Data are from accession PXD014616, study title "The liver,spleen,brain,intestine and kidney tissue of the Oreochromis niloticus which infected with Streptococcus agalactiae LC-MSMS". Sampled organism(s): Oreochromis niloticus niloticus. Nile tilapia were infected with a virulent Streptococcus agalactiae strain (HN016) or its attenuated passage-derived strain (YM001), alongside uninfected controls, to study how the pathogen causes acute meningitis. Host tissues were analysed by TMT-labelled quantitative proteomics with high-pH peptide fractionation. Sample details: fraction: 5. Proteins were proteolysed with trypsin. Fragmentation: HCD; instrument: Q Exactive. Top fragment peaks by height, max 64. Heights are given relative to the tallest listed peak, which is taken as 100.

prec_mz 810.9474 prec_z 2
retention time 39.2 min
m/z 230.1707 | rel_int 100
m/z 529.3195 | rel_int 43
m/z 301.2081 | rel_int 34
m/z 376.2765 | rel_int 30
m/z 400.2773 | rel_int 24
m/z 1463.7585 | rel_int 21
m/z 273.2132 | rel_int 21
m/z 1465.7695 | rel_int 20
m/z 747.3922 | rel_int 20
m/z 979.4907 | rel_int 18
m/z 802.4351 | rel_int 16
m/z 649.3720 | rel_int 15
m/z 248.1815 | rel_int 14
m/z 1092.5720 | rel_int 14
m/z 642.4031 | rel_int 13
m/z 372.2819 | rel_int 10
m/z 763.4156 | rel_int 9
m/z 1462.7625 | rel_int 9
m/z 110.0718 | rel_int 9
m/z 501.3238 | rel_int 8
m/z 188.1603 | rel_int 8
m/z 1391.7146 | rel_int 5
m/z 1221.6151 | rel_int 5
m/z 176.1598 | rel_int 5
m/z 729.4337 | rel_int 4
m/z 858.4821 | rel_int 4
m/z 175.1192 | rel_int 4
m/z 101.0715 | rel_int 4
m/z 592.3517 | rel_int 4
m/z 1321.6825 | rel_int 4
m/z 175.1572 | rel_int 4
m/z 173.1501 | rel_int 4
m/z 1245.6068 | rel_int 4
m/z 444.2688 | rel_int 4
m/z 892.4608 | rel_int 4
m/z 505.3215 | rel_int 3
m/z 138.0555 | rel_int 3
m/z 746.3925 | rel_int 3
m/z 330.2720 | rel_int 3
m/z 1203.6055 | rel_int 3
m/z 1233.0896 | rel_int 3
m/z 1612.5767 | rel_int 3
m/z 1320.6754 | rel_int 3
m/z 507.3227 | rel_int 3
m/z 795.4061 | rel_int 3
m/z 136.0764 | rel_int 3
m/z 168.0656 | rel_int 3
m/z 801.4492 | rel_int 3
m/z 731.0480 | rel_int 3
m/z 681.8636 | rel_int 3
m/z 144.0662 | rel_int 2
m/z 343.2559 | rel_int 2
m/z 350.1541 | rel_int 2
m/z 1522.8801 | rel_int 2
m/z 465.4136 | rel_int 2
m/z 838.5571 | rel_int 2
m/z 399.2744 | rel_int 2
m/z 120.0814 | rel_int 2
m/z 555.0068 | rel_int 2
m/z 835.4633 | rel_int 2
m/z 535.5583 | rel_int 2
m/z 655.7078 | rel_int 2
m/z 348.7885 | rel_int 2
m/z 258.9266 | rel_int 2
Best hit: [TMT6plex]-AVELSENGSEK[TMT6plex] [99%]
Calculated monoisotopic mass: 1619.8772 Da; Precursor mass error: +1.9 ppm; Matched intensity: 67%
Peak labels: 230.1707 is whole tag | 273.2132 is a1 | 301.2081 is b1 | 372.2819 is a2 | 376.2765 is y1 | 400.2773 is b2 | 501.3238 is a3 | 505.3215 is y2 | 529.3195 is b3 | 592.3517 is y3 | 642.4031 is b4 | 649.3720 is y4 | 729.4337 is b5 | 746.3925 is y5-NH3 | 763.4156 is y5 | 802.4351 is parent-NH3 2+ | 858.4821 is b6 | 892.4608 is y6 | 979.4907 is y7 | 1092.5720 is y8 | 1203.6055 is y9-H2O | 1221.6151 is y9 | 1245.6068 is b10 | 1320.6754 is y10 | 1321.6825 is y10 isotope